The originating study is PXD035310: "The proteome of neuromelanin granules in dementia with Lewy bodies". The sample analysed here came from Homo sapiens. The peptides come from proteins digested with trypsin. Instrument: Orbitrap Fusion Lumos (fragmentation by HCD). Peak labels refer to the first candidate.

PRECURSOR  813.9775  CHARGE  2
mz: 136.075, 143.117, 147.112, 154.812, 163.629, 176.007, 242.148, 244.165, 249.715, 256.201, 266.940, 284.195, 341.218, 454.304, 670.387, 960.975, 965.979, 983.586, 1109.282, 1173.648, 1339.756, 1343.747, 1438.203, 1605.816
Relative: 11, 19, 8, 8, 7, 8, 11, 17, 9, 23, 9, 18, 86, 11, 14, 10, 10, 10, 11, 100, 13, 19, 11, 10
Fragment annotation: Y immonium 136.08, a1 143.12, y1 147.11, y2 244.17, a2 256.20, b2 284.20, b3 341.22, b4 454.30, y10 1173.65, y12 1343.75
Best hit: [+57.0215]-ILGIPVIVTEQYPK
Estimated probability: 35%
Observed mass: 1625.940 Da